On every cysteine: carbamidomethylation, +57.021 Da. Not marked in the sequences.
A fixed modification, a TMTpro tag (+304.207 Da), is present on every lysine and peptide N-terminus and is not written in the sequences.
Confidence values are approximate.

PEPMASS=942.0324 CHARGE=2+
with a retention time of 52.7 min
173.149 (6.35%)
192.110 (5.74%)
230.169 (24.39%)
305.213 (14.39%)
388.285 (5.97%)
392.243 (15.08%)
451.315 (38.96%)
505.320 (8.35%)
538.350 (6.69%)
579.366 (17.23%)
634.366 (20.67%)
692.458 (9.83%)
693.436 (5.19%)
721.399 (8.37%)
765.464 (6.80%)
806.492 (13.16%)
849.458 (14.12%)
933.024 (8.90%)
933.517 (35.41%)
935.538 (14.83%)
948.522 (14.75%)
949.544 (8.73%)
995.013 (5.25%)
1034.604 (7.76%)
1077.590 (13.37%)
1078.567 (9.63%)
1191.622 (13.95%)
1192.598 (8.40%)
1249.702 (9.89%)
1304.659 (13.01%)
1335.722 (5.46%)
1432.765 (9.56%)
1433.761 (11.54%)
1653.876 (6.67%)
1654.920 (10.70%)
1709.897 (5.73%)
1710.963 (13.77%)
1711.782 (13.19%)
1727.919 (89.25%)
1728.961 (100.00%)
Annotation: tag ion = 305.21, b1 = 392.24, y1 = 451.32, b2 = 505.32, y2 = 579.37, b3 = 634.37, y3 = 692.46, b4 = 721.40, y4 = 806.49, b5 = 849.46, precursor-H2O++ = 933.02, precursor-NH3++ = 933.52, y5 = 935.54, b6 = 948.52, y6 = 1034.60, b8 = 1191.62, y8 = 1249.70, b10 = 1432.77, b10 iso1 = 1433.76
Hits: {"SLESQVENLQK": "99%"}
Mods: only the fixed ones | Molecular formula: C69[13C]14H141N17[15N]4O27 | Error: -8.2 ppm | Intensity explained: 44% | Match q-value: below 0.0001 | Taxon: Homo sapiens | Precursor neutral mass: 1882.050 Da | Order not shown by the fragments: none

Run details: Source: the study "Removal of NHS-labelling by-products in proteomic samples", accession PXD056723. Species listed for the study: Homo sapiens and Bos taurus. Experimental condition: strain: Expi293; material: cell line tryptic peptides; treatment: Tris quench. Digestion protease: trypsin. Instrument and fragmentation method: Orbitrap Ascend, HCD.